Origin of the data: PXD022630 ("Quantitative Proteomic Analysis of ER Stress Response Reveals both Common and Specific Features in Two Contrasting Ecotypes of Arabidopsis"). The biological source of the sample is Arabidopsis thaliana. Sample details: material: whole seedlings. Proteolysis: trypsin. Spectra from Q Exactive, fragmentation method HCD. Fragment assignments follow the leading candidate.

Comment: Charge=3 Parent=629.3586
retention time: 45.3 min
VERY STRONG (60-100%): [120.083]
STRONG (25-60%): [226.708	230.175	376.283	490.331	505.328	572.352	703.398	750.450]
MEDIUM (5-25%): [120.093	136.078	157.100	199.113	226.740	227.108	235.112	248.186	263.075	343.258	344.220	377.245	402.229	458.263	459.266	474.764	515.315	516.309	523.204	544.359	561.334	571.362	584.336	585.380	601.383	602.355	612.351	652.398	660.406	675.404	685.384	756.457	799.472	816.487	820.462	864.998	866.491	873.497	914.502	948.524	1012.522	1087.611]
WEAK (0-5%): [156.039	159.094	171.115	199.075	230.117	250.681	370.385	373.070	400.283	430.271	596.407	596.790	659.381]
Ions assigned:
m/z 120.083: imm(F)
m/z 157.100: int GV
m/z 171.115: int LG
m/z 230.175: intact tag
m/z 376.283: y1
m/z 402.229: b2
m/z 505.328: y2
m/z 515.315: b3
m/z 516.309: b3 isotope
m/z 584.336: b4-18
m/z 602.355: b4
m/z 652.398: y3
m/z 675.404: a5
m/z 685.384: b5-18
m/z 703.398: b5
m/z 799.472: y4
m/z 816.487: b6
m/z 873.497: b7
m/z 914.502: y5
m/z 1087.611: b9
Peptide call: (tmt)-GDLSTLGVDFFEK(tmt)
Certainty: firm, 99%
Error: +15.9 ppm; Bond coverage: 11 of 12; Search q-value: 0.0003; Order taken from the database: G1-D2